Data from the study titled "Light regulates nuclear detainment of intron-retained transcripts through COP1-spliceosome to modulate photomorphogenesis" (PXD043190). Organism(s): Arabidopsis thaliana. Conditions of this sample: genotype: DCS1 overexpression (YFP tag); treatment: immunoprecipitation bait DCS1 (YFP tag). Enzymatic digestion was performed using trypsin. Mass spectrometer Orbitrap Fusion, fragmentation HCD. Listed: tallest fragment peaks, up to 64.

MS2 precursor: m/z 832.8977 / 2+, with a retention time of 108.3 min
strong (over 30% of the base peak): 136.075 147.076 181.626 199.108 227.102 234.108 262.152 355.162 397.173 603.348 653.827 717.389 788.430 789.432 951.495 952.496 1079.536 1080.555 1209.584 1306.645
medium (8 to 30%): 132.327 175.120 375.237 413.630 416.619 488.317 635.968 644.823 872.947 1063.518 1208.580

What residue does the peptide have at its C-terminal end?
R, arginine.

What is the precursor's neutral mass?
1663.781 Da, calculated as (m/z − 1.00728) × 2.

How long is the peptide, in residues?
Its length is 14 residues.

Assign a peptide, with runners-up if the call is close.
[-17.0265]-QFTPEQYANDLISR (confidence 0.99)

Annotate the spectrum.
136.08 Y immonium, 175.12 y1, 262.15 y2, 355.16 int(PEQ), 375.24 y3, 488.32 y4, 603.35 y5, 644.82 y11-17(2+), 717.39 y6, 788.43 y7, 951.50 y8, 1079.54 y9, 1208.58 y10

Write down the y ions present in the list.
y1, y2, y3, y4, y5, y6, y7, y8, y9 and y10.

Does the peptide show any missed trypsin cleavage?
Missed cleavages: none.